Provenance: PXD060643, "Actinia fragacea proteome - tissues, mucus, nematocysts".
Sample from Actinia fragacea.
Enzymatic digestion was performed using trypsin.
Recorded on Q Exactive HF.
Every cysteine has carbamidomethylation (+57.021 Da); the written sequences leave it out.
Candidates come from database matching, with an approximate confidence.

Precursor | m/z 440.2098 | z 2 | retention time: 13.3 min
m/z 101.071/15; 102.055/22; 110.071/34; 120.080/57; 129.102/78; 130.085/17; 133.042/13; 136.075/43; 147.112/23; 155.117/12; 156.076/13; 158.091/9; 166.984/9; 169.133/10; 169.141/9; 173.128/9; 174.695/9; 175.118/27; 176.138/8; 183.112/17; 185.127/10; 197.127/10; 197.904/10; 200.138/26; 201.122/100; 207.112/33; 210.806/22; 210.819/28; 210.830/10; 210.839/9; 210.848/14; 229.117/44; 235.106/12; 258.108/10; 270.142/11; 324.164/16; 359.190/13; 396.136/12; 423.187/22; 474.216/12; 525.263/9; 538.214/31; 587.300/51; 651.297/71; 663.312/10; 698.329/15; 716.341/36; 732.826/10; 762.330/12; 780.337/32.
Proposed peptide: VEIDM[Oxidation]EK [confident, 99%]
Formula: C36H62N8O15S; Theoretical neutral mass: 878.4055 Da; Matched intensity: 50%; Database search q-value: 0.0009; Protein match: Copper transport protein ATOX1 (LOC116308773, A0A6P8J5W7); Location: 33-39
Annotation:
m/z 102.06: immonium E
m/z 129.10: y1-H2O
m/z 130.09: y1-NH3
m/z 147.11: y1
m/z 201.12: a2
m/z 229.12: b2
m/z 359.19: y3-CH4SO
m/z 423.19: y3
m/z 474.22: y4-CH4SO
m/z 538.21: y4
m/z 587.30: y5-CH4SO
m/z 651.30: y5
m/z 716.34: y6-CH4SO
m/z 762.33: y6-H2O
m/z 780.34: y6